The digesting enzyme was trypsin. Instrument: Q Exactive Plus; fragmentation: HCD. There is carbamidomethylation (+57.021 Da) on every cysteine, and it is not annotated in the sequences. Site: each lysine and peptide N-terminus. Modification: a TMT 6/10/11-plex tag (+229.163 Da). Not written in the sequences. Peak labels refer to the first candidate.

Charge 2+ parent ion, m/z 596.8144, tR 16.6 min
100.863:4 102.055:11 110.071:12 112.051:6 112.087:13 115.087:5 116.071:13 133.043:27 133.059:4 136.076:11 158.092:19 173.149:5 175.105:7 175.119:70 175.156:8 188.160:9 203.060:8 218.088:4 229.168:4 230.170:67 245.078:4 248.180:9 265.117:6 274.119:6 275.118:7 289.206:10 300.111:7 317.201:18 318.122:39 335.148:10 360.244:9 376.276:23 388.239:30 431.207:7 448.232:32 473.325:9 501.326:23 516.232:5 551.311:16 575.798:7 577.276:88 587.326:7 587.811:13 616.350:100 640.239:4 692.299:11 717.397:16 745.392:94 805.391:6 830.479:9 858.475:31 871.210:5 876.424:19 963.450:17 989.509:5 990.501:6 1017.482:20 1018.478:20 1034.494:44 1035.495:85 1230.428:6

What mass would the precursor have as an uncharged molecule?
The neutral mass is 1191.614 Da, from (m/z − 1.00728) × 2.

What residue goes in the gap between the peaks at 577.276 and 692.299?
gap=115.023; residue=aspartate (D); residue mass=115.027

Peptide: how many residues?
Its length is 8 residues.

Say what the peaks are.
175.119 y1 +R, 335.148 y2 +C, 448.232 y3 +L, 577.276 y4 +E, 692.299 y5 +D, 805.391 y6 +I, 876.424 y7 +A, 317.201 b1 +S, 388.239 b2 +A, 501.326 b3 +I, 616.350 b4 +D, 745.392 b5 +E, 858.475 b6 +L, 158.092 y1-NH3, 318.122 y2-NH3, 431.207 y3-NH3, 289.206 a1, 360.244 a2, 473.325 a3, 717.397 a5, 830.479 a6, 587.811 prec-H2O 2+, 245.078 DE internal, 274.119 LC internal, 102.055 imm E, 112.087 imm R-NH3, 133.043 imm C(cam), 230.170 tag ion

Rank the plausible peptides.
#1 SAIDELCR, probability 99%

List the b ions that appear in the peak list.
b1, b2, b3, b4, b5 and b6.

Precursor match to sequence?
m/z calculated: 596.8133. Resulting error: +1.8 ppm.

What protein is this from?
RING-type E3 ubiquitin transferase (LOC121106446, A0A8V0ZI20), residues 618 to 625.

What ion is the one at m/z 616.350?
Peak m/z 616.350 -> b4: the first 4 residues (SAID), charge 1+.